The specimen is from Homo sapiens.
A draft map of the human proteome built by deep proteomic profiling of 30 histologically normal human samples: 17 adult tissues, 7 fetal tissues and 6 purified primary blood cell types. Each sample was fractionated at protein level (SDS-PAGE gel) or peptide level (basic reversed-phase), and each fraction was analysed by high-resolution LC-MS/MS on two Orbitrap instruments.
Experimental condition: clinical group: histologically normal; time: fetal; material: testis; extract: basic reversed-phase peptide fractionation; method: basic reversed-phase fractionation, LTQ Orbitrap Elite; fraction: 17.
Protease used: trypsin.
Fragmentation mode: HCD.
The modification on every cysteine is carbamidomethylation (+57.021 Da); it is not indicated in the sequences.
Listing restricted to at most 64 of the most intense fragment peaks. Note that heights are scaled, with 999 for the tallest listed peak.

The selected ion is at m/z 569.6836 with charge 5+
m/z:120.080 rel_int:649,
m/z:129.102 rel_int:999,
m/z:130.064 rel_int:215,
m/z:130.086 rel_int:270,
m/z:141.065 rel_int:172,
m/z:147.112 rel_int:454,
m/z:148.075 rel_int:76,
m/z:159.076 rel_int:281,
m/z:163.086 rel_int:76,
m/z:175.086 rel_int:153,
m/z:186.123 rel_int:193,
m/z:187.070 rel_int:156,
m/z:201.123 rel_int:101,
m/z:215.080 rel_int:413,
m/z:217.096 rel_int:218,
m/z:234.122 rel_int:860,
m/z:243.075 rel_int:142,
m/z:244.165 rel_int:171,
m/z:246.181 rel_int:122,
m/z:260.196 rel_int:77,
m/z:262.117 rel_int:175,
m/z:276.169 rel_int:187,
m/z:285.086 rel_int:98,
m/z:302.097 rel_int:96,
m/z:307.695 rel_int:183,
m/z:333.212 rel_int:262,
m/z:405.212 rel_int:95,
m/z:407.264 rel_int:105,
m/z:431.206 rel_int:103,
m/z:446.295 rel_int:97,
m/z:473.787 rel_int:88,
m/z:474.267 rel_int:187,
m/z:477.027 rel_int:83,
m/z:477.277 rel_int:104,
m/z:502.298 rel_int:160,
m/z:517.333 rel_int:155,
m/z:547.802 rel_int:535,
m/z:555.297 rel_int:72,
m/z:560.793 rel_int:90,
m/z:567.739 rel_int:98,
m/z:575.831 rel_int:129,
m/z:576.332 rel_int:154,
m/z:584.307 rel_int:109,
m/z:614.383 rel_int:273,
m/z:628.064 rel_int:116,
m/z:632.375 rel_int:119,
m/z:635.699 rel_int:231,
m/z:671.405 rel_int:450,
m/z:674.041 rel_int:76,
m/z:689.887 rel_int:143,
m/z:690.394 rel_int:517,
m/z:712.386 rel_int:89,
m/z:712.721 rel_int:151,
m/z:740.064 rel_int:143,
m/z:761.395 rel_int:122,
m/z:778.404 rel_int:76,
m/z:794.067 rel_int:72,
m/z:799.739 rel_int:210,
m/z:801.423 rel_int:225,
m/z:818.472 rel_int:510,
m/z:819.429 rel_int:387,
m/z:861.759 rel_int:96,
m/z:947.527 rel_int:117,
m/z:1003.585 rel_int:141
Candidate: NFGEDM[Oxidation]DDERLKDLFGKFGPALSVK (secure, 99%)
Mods: oxidation on M6
Formula: C126H194N32O41S
Calculated mass: 2843.3800 Da
Matched intensity: 62%
Identified fragments:
m/z:120.080 rel_int:649 ann:immonium F,
m/z:129.102 rel_int:999 ann:y1-H2O,
m/z:130.064 rel_int:215 ann:none,
m/z:130.086 rel_int:270 ann:y1-NH3,
m/z:141.065 rel_int:172 ann:none,
m/z:147.112 rel_int:454 ann:y1,
m/z:148.075 rel_int:76 ann:none,
m/z:159.076 rel_int:281 ann:internal-GE-CO,
m/z:163.086 rel_int:76 ann:none,
m/z:175.086 rel_int:153 ann:none,
m/z:186.123 rel_int:193 ann:internal-GK,
m/z:187.070 rel_int:156 ann:internal-GE,
m/z:201.123 rel_int:101 ann:internal-LS,
m/z:215.080 rel_int:413 ann:none,
m/z:217.096 rel_int:218 ann:none,
m/z:234.122 rel_int:860 ann:a2,
m/z:243.075 rel_int:142 ann:none,
m/z:244.165 rel_int:171 ann:none,
m/z:246.181 rel_int:122 ann:y2,
m/z:260.196 rel_int:77 ann:none,
m/z:262.117 rel_int:175 ann:b2,
m/z:276.169 rel_int:187 ann:internal-KF,
m/z:285.086 rel_int:98 ann:none,
m/z:302.097 rel_int:96 ann:internal-GED,
m/z:307.695 rel_int:183 ann:y6^2,
m/z:333.212 rel_int:262 ann:y3,
m/z:405.212 rel_int:95 ann:none,
m/z:407.264 rel_int:105 ann:none,
m/z:431.206 rel_int:103 ann:none,
m/z:446.295 rel_int:97 ann:y4,
m/z:473.787 rel_int:88 ann:y9^2,
m/z:474.267 rel_int:187 ann:none,
m/z:477.027 rel_int:83 ann:none,
m/z:477.277 rel_int:104 ann:none,
m/z:502.298 rel_int:160 ann:y10^2,
m/z:517.333 rel_int:155 ann:y5,
m/z:547.802 rel_int:535 ann:none,
m/z:555.297 rel_int:72 ann:none,
m/z:560.793 rel_int:90 ann:none,
m/z:567.739 rel_int:98 ann:none,
m/z:575.831 rel_int:129 ann:y11^2,
m/z:576.332 rel_int:154 ann:y11^2+i,
m/z:584.307 rel_int:109 ann:none,
m/z:614.383 rel_int:273 ann:y6,
m/z:628.064 rel_int:116 ann:none,
m/z:632.375 rel_int:119 ann:y12^2,
m/z:635.699 rel_int:231 ann:y17^3,
m/z:671.405 rel_int:450 ann:y7,
m/z:674.041 rel_int:76 ann:y18^3,
m/z:689.887 rel_int:143 ann:y13^2,
m/z:690.394 rel_int:517 ann:none,
m/z:712.386 rel_int:89 ann:y19^3,
m/z:712.721 rel_int:151 ann:y19^3+i,
m/z:740.064 rel_int:143 ann:none,
m/z:761.395 rel_int:122 ann:y20^3,
m/z:778.404 rel_int:76 ann:none,
m/z:794.067 rel_int:72 ann:none,
m/z:799.739 rel_int:210 ann:y21^3,
m/z:801.423 rel_int:225 ann:none,
m/z:818.472 rel_int:510 ann:y8,
m/z:819.429 rel_int:387 ann:none,
m/z:861.759 rel_int:96 ann:y23^3,
m/z:947.527 rel_int:117 ann:none,
m/z:1003.585 rel_int:141 ann:y10